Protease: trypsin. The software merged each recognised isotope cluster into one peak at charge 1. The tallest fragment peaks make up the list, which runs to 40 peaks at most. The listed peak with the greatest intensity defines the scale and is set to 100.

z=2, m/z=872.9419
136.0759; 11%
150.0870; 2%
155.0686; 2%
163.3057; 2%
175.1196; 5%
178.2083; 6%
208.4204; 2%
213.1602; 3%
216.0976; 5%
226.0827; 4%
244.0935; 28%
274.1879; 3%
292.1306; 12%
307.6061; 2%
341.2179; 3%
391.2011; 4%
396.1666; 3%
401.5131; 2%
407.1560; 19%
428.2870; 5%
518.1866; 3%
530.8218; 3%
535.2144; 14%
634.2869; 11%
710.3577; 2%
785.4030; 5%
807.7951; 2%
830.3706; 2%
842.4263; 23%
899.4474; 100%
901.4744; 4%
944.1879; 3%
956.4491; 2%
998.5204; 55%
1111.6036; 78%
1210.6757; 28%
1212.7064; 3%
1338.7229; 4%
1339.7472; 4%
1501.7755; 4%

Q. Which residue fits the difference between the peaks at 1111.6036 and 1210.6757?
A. The two peaks differ by 99.0721; this matches valine (V), residue mass 99.0684.

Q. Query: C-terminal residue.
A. R, that is, arginine.

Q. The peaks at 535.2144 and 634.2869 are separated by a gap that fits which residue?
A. The spacing of 99.0725 matches valine (V), whose residue mass is 99.0684.

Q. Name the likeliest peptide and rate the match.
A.
* NEYQVLVGGPNNWVR, very high, 99%

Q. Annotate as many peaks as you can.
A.
175.1196	y1
274.1879	y2
785.4030	y6
842.4263	y7
899.4474	y8
998.5204	y9
1111.6036	y10
1210.6757	y11
1338.7229	y12
1501.7755	y13
244.0935	b2
407.1560	b3
535.2144	b4
634.2869	b5
226.0827	b2-H2O
518.1866	b4-NH3
216.0976	a2
213.1602	VL internal
292.1306	YQ internal
341.2179	QVL internal
391.2011	YQV internal
136.0759	imm Y

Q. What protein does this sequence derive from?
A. Uncharacterized protein LOC113496986 isoform X1 (LOC113496986, A0A7E5VV43, Trichoplusia ni), residues 375 to 389.

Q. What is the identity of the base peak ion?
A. The annotation at m/z 899.4474 is y8, which stands for the last 8 residues (GGPNNWVR), charge 1+.

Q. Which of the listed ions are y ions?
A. y1, y2, y6, y7, y8, y9, y10, y11, y12 and y13.

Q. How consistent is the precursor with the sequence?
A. Error 0.0 ppm vs. calculated m/z 872.9419.